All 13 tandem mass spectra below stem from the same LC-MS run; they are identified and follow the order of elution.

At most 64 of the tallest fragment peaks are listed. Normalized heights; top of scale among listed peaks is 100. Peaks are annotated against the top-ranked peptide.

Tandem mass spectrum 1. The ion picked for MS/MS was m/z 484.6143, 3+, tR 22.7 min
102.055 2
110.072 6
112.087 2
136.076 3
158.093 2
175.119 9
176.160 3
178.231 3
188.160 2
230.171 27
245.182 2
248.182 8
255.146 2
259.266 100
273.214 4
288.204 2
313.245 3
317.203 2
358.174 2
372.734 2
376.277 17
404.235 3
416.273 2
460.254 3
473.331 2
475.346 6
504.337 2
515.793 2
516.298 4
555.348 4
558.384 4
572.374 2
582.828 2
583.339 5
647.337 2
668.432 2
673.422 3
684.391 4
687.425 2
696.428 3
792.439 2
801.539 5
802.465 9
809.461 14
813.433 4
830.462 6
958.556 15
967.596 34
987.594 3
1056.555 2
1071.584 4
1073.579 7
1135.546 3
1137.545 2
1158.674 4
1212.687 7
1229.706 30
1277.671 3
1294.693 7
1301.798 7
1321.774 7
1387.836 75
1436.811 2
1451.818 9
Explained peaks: 102.055: imm E, 112.087: imm R-NH3, 230.171: tag ion, 317.203: b1, 376.277: y1, 416.273: b2, 475.346: y2, 555.348: b3-NH3, 558.384: y3-CH4SO, 572.374: b3, 684.391: b4-NH3, 687.425: y4-CH4SO, 802.465: a5, 813.433: b5-NH3, 830.462: b5
Peptide: [TMT6plex]-SVREEM[Oxidation]VK[TMT6plex]
Estimated confidence: 90%
Formula: C56[13C]8H112N14[15N]2O19S; Bonds covered: 6 of 7; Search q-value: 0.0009

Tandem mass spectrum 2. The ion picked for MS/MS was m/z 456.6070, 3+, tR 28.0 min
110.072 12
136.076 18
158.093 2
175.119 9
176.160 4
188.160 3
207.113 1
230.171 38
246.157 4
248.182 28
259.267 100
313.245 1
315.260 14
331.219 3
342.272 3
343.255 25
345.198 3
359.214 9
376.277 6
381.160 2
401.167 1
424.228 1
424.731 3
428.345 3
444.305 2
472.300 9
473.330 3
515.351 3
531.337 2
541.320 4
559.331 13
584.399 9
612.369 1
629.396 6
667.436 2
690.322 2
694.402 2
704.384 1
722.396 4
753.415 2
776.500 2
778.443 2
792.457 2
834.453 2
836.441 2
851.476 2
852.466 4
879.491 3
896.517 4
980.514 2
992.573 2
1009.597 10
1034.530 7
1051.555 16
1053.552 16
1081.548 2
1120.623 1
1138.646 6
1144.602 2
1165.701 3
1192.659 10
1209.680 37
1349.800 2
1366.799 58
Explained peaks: 136.076: imm Y, 158.093: y1-NH3, 175.119: y1, 230.171: tag ion, 331.219: a1, 359.214: b1, 444.305: a2, 472.300: b2, 515.351: y2-NH3, 531.337: a3, 541.320: b3-H2O, 559.331: b3, 629.396: y3-NH3, 694.402: a4, 704.384: b4-H2O, 722.396: b4, 792.457: y4-NH3, 836.441: b5, 879.491: y5-NH3, 896.517: y5, 992.573: y6-NH3, 1009.597: y6
Peptide: [TMT6plex]-ELSYNK[TMT6plex]R
Estimated confidence: 99%
Formula: C55[13C]8H104N14[15N]2O17; Bonds covered: 6 of 6; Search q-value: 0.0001

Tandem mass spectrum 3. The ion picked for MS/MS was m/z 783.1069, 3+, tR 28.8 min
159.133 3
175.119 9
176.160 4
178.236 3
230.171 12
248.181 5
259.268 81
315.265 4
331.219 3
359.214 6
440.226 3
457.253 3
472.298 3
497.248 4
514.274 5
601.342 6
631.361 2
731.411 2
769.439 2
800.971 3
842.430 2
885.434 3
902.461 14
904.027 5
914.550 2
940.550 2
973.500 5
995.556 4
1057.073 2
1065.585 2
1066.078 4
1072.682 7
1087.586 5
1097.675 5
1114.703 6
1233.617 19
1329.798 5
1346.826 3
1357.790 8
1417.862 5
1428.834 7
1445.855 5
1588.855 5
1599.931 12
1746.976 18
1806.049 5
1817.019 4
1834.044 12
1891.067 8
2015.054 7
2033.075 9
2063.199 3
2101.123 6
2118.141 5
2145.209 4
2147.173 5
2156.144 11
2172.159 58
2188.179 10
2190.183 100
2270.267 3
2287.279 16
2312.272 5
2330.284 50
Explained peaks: 175.119: y1, 230.171: tag ion, 331.219: a1, 359.214: b1, 440.226: y4-NH3, 457.253: y4, 472.298: b2, 497.248: y5-NH3, 514.274: y5, 601.342: b3, 885.434: y9-NH3, 902.461: y9, 973.500: y10, 1097.675: b5-NH3, 1114.703: b5, 1233.617: y12, 1357.790: b7-NH3, 1417.862: a8, 1428.834: b8-NH3, 1445.855: b8, 1599.931: b10, 1746.976: y14, 1806.049: a12, 1817.019: b12-NH3, 1834.044: b12, 1891.067: b13
Peptide: [TMT6plex]-ELEK[TMT6plex]RPYAPGPHGPGQR
Estimated confidence: 99%
Formula: C99[13C]8H169N29[15N]2O28; Bonds covered: 10 of 16; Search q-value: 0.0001

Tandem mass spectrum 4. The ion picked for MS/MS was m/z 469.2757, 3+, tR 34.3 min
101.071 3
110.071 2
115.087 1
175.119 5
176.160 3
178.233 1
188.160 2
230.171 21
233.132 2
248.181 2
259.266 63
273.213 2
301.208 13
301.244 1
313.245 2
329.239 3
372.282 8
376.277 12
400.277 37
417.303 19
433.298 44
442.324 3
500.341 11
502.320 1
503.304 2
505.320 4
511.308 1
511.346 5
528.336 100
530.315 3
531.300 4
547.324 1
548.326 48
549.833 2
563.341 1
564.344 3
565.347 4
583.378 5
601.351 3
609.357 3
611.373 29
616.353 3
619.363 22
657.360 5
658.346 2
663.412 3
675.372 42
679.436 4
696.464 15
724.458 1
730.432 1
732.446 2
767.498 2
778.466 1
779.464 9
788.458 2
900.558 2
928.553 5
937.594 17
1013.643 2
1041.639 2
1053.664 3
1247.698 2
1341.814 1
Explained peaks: 101.071: imm Q, 230.171: tag ion, 273.213: a1, 301.208: b1, 372.282: a2, 376.277: y1, 400.277: b2, 433.298: y2, 500.341: a3, 511.308: b3-NH3, 528.336: b3, 530.315: y3-NH3, 601.351: y4-NH3, 611.373: b4-CH4SO, 657.360: b4-H2O, 658.346: b4-NH3, 675.372: b4, 724.458: b5-CH4SO, 788.458: b5
Peptide: [TMT6plex]-AVQM[Oxidation]LANGK[TMT6plex]
Estimated confidence: 90%
Formula: C55[13C]8H110N14[15N]2O17S; Bonds covered: 7 of 8; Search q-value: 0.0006

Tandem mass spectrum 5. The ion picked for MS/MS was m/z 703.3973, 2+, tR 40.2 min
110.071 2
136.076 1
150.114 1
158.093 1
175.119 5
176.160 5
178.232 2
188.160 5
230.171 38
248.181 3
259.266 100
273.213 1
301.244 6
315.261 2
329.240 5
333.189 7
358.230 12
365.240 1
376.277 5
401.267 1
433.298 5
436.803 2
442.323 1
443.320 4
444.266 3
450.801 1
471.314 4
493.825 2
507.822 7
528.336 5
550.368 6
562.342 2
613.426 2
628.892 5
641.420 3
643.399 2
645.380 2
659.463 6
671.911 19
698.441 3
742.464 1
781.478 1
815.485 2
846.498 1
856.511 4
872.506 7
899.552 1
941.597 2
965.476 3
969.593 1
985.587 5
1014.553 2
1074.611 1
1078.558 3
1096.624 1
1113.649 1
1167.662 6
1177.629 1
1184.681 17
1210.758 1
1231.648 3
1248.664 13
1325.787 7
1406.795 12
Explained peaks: 158.093: y1-NH3, 175.119: y1, 230.171: tag ion, 301.244: a1, 329.240: b1, 333.189: y3, 442.323: b2, 643.399: b5
Peptide: [TMT6plex]-VIGSGTTLDSAR
Estimated confidence: 90%
Formula: C56[13C]4H105N16[15N]O21; Bonds covered: 5 of 11; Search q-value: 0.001
Likely co-fragmented peptide: [TMT6plex]-QIGLGM[Oxidation]EGK[TMT6plex] (2+, m/z 703.91): 376.277: y1, 433.298: y2, 471.314: b2, 528.336: b3, 562.342: y3, 641.420: b4, 698.441: b5

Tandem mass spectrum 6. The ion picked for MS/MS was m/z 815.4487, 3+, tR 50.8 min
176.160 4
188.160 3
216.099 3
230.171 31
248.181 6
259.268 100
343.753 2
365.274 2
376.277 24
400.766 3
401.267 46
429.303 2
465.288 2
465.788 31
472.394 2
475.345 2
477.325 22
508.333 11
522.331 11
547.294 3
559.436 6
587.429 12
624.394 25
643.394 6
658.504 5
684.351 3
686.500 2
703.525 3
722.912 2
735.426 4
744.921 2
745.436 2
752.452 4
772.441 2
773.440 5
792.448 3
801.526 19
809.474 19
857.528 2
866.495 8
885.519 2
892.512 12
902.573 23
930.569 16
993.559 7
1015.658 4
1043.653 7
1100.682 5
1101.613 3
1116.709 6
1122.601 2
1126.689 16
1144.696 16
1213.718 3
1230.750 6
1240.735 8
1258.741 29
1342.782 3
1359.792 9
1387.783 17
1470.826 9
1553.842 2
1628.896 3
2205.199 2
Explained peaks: 216.099: internal TN, 230.171: tag ion, 343.753: b2 2+, 376.277: y1, 401.267: b3 2+, 465.788: b4 2+, 477.325: y2, 522.331: b5 2+, 559.436: a1, 587.429: b1, 624.394: y3, 658.504: a2, 686.500: b2, 735.426: y4-NH3, 744.921: b9 2+, 752.452: y4, 792.448: y5-NH3, 801.526: b3, 809.474: y5, 892.512: y6-CH4SO, 902.573: a4, 930.569: b4, 993.559: y7-CH4SO, 1015.658: a5, 1043.653: b5, 1116.709: a6, 1122.601: y8-CH4SO, 1126.689: b6-H2O, 1144.696: b6, 1230.750: a7, 1240.735: b7-H2O, 1258.741: b7, 1359.792: a8, 1387.783: b8, 1470.826: b9-H2O, 1628.896: b11-CH4SO
Peptide: [TMT6plex]-K[TMT6plex]VDEITNETM[Oxidation]GQFTK[TMT6plex]
Estimated confidence: 99%
Formula: C98[13C]12H181N22[15N]3O34S; Bonds covered: 14 of 14; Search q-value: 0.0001

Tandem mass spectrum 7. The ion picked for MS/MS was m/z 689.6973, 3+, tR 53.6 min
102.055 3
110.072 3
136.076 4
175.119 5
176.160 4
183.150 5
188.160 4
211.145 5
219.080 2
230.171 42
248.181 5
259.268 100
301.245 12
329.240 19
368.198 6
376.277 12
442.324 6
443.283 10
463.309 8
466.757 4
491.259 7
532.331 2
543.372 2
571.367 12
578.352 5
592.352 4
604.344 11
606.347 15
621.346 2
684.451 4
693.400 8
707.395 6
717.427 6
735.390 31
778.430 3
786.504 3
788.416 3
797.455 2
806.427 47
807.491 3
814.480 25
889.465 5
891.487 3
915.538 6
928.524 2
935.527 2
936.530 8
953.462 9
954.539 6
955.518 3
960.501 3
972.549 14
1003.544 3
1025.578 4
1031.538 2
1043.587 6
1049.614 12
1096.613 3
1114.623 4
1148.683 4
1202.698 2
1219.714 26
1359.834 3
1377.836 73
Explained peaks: 102.055: imm E, 136.076: imm Y, 175.119: y1, 230.171: tag ion, 301.245: a1, 329.240: b1, 443.283: b2, 491.259: y4, 578.352: a3, 604.344: y5, 606.347: b3, 707.395: a4, 717.427: y6, 735.390: b4, 778.430: a5, 788.416: b5-H2O, 797.455: y7-NH3, 806.427: b5, 814.480: y7, 889.465: b6-CH4SO, 953.462: b6, 954.539: y9-H2O, 955.518: y9-NH3, 960.501: b7-CH4SO, 972.549: y9, 1025.578: y10-H2O, 1031.538: b8-CH4SO, 1043.587: y10, 1096.613: y11-H2O, 1114.623: y11
Peptide: [TMT6plex]-VNYEAM[Oxidation]AAGTPLITTNR
Estimated confidence: 99%
Formula: C86[13C]4H148N23[15N]O29S; Bonds covered: 13 of 16; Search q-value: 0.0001
Likely co-fragmented peptide: [TMT6plex]-VIEITESK[TMT6plex] (2+, m/z 688.92): 376.277: y1, 442.324: b2, 463.309: y2, 571.367: b3, 592.352: y3, 684.451: b4, 693.400: y4, 935.527: y6

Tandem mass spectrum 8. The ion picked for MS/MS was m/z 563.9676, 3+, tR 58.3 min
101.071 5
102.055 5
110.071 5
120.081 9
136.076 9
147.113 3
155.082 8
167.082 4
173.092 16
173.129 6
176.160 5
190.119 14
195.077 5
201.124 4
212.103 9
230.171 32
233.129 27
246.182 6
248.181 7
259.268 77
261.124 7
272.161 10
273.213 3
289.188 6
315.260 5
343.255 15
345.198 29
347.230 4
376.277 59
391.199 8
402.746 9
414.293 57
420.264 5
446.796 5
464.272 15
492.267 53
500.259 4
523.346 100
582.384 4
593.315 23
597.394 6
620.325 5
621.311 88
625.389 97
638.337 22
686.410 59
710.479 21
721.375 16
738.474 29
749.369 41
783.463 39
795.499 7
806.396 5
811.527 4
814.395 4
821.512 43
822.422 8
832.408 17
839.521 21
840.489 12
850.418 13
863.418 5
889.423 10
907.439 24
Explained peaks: 101.071: imm Q, 102.055: imm E, 120.081: imm F, 136.076: imm Y, 155.082: internal GP, 230.171: tag ion, 233.129: internal PY-CO, 261.124: internal PY, 345.198: b1, 376.277: y1, 464.272: a2, 492.267: b2, 523.346: y2, 593.315: a3, 621.311: b3, 686.410: y3, 721.375: a4, 749.369: b4, 783.463: y4, 822.422: a5, 832.408: b5-H2O, 840.489: y5, 850.418: b5, 889.423: b6-H2O, 907.439: b6
Peptide: [TMT6plex]-DFEQTGPYFK[TMT6plex]
Estimated confidence: 99%
Formula: C74[13C]8H118N14[15N]2O22; Bonds covered: 9 of 9; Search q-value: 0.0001

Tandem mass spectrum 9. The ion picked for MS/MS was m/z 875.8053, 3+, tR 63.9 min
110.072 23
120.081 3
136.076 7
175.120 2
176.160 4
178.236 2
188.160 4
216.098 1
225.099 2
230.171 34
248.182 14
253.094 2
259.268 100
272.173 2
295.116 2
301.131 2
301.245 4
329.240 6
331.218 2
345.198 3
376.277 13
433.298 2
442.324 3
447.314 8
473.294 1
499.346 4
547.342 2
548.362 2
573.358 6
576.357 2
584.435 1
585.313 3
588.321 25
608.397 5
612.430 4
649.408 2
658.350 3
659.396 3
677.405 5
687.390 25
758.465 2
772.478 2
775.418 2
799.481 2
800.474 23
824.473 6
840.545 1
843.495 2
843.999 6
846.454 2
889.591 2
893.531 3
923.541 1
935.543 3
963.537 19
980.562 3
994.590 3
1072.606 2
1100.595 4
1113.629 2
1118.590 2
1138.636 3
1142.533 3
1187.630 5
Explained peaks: 110.072: imm H, 120.081: imm F, 136.076: imm Y, 216.098: internal SAG, 225.099: internal HS, 230.171: tag ion, 301.131: internal YH, 376.277: y1, 447.314: y2, 473.294: b3, 576.357: y3, 585.313: b9-H2O 2+, 588.321: b4, 658.350: b11 2+, 659.396: y4-H2O, 677.405: y4, 687.390: b5, 772.478: a6, 800.474: b6, 824.473: y5, 923.541: y6, 935.543: a7, 963.537: b7, 980.562: y7, 1072.606: a8, 1100.595: b8, 1138.636: y9, 1187.630: b9
Peptide: [TMT6plex]-SGVDVIYHSAGATGTGVFTEAK[TMT6plex]
Estimated confidence: 99%
Formula: C111[13C]8H187N27[15N]2O37; Bonds covered: 16 of 21; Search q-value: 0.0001

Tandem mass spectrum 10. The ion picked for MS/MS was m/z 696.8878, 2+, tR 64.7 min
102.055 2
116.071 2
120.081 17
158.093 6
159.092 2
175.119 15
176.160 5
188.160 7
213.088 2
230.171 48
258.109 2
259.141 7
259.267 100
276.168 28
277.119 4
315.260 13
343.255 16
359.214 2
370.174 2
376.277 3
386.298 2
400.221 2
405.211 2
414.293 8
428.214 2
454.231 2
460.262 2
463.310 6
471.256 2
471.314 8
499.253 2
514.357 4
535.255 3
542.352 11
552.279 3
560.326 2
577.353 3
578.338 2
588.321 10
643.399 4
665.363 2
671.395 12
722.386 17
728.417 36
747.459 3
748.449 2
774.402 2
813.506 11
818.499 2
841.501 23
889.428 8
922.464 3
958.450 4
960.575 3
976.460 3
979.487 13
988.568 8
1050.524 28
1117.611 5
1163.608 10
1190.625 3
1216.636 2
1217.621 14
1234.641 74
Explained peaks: 102.055: imm E, 120.081: imm F, 158.093: y1-NH3, 175.119: y1, 230.171: tag ion, 258.109: internal GAE, 259.141: y2-NH3, 276.168: y2, 277.119: internal FE, 315.260: a1, 343.255: b1, 386.298: a2, 405.211: y3, 414.293: b2, 471.314: b3, 514.357: a4, 535.255: y4-NH3, 542.352: b4, 552.279: y4, 643.399: a5, 665.363: y5, 671.395: b5, 722.386: y6, 728.417: b6, 813.506: a7, 841.501: b7, 922.464: y8, 960.575: a8, 979.487: y9, 988.568: b8, 1050.524: y10, 1117.611: b9
Peptide: [TMT6plex]-LAGAEGLFETR
Estimated confidence: 99%
Formula: C59[13C]4H102N15[15N]O19; Bonds covered: 10 of 10; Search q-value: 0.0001
Likely co-fragmented peptide: [TMT6plex]-ETQWDSM[Oxidation]FAGLNSK[TMT6plex] (3+, m/z 696.69): 376.277: y1, 460.262: b2, 463.310: y2, 577.353: y3, 588.321: b3, 747.459: y5, 774.402: b4, 818.499: y6, 889.428: b5, 976.460: b6

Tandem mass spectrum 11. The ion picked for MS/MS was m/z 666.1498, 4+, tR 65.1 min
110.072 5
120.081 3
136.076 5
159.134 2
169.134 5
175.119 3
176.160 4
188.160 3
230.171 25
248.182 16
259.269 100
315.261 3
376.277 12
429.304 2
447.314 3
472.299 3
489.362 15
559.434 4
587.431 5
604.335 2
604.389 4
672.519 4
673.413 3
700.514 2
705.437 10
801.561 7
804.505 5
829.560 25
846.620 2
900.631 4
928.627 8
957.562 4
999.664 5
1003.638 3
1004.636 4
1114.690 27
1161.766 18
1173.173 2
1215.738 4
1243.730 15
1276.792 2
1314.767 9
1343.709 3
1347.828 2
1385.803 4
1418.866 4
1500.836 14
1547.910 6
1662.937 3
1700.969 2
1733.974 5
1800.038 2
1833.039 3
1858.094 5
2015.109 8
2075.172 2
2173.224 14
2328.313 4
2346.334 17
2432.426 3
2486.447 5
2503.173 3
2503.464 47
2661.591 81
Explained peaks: 230.171: tag ion, 376.277: y1, 489.362: y2, 559.434: a1, 587.431: b1, 604.389: y3, 672.519: a2, 673.413: internal DK[TMT6plex]VT, 700.514: b2, 705.437: y4, 801.561: a3, 804.505: y5, 829.560: b3, 900.631: a4, 928.627: b4, 999.664: b5, 1114.690: b6, 1161.766: y6, 1215.738: a7, 1243.730: b7, 1276.792: y7, 1314.767: b8, 1347.828: y8, 1385.803: b9, 1418.866: y9, 1500.836: b10, 1547.910: y10, 1662.937: y11, 1733.974: y12, 1833.039: y13, 1858.094: b11, 2075.172: y15, 2173.224: b14, 2661.591: precursor
Peptide: [TMT6plex]-K[TMT6plex]LEVADEAADK[TMT6plex]VTDLK[TMT6plex]
Estimated confidence: 99%
Formula: C107[13C]16H209N23[15N]4O36; Bonds covered: 15 of 15; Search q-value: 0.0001

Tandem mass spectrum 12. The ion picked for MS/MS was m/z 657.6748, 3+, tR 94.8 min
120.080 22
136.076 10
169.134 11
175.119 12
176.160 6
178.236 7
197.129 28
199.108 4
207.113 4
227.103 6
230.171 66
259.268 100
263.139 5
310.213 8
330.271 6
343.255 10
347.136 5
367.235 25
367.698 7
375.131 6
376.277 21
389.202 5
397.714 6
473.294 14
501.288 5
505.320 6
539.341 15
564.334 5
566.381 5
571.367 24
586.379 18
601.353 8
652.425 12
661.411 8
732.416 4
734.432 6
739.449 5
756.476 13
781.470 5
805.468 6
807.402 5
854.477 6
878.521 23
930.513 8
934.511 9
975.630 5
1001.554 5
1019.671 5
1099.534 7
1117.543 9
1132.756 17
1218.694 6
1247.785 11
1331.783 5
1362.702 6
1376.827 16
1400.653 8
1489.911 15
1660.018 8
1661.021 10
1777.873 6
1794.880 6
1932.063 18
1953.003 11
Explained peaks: 120.080: imm F, 136.076: imm Y, 175.119: y1, 230.171: tag ion, 601.353: b4, 807.402: y6, 930.513: b7, 1001.554: b8
Peptide: [TMT6plex]-NLGSLTDAYEEIFNR
Estimated confidence: 90%
Formula: C84[13C]4H136N21[15N]O29; Bonds covered: 5 of 14; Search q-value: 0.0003

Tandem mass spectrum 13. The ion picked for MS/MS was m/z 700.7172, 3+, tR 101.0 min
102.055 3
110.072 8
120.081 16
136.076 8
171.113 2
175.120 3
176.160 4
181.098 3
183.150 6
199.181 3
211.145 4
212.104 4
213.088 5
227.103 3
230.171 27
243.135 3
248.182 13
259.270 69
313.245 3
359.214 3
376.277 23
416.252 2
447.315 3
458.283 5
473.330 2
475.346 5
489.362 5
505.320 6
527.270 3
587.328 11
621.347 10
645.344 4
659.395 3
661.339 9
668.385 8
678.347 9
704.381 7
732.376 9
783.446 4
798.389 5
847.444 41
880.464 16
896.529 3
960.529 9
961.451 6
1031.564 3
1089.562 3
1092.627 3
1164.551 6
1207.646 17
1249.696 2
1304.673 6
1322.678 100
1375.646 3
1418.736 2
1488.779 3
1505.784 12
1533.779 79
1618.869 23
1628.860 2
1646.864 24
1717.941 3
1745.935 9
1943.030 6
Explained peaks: 102.055: imm E, 120.081: imm F, 136.076: imm Y, 230.171: tag ion, 376.277: y1, 505.320: y2, 587.328: b3, 668.385: y3, 783.446: b5-CH4SO, 847.444: b5, 880.464: y5, 896.529: b6-CH4SO, 960.529: b6, 1628.860: y11
Peptide: [TMT6plex]-LEDLM[Oxidation]IFLPDYEK[TMT6plex]
Estimated confidence: 99%
Formula: C92[13C]8H156N16[15N]2O28S; Bonds covered: 8 of 12; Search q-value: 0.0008

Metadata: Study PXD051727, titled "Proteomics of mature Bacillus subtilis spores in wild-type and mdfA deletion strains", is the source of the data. Source organism: Bacillus subtilis PY79. Sample details: strain: PY79; material: mature spores; extract: high pH reversed-phase peptide fraction; fraction: 4. Proteins were subjected to digestion with trypsin. The instrument used was Orbitrap Fusion.